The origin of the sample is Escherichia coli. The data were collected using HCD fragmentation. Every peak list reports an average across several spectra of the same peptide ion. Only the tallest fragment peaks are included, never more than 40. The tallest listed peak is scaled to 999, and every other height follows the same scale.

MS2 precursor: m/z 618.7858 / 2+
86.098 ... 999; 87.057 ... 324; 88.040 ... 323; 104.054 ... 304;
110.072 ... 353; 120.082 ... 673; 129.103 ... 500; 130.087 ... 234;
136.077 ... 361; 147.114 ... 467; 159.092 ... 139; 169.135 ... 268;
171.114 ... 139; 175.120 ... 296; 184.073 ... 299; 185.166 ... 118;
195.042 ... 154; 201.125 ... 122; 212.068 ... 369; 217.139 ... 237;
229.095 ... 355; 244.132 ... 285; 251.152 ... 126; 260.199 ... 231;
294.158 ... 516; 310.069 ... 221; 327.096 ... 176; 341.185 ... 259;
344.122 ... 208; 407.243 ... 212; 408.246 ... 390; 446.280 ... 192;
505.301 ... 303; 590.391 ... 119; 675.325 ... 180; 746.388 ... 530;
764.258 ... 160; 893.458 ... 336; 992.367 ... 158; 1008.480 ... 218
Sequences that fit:
* NNDFGNEWLK, probability 99%
Calculated monoisotopic mass: 1235.5571 Da | Share of listed intensity explained: 53%
Annotated peaks:
m/z 86.098: immonium L/I
m/z 87.057: a1
m/z 88.040: immonium D
m/z 120.082: immonium F
m/z 129.103: y1-H2O
m/z 130.087: y1-NH3
m/z 147.114: y1
m/z 159.092: immonium W
m/z 212.068: b2-NH3
m/z 229.095: b2
m/z 260.199: y2
m/z 327.096: b3-NH3
m/z 344.122: b3
m/z 446.280: y3
m/z 746.388: y6
m/z 893.458: y7
m/z 1008.480: y8